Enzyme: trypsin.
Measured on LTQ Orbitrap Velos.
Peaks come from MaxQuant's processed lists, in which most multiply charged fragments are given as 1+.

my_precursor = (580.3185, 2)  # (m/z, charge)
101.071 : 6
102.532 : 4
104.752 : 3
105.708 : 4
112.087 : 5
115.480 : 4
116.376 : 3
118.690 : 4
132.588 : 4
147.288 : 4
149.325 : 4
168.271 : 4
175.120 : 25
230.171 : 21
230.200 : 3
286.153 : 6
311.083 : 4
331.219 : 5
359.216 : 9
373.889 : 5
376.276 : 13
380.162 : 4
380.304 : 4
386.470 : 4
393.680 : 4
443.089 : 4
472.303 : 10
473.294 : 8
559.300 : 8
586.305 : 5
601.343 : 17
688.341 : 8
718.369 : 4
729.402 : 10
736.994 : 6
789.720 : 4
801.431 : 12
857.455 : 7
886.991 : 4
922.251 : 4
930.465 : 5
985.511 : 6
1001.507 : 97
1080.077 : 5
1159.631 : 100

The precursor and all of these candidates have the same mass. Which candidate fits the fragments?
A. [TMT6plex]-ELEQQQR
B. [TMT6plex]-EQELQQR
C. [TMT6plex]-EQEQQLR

A, that is, [TMT6plex]-ELEQQQR. Count of matched b and y ions: 10 for A, 6 for B and 4 for C.

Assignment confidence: 99%
Marked peaks:
m/z 101.071: imm(Q)
m/z 112.087: imm(R-NH3)
m/z 175.120: y1
m/z 230.171: whole tag
m/z 286.153: y2-NH3
m/z 331.219: a1
m/z 359.216: b1
m/z 472.303: b2
m/z 559.300: y4
m/z 601.343: b3
m/z 688.341: y5
m/z 729.402: b4
m/z 801.431: y6
m/z 857.455: b5
m/z 985.511: b6
m/z 1159.631: precursor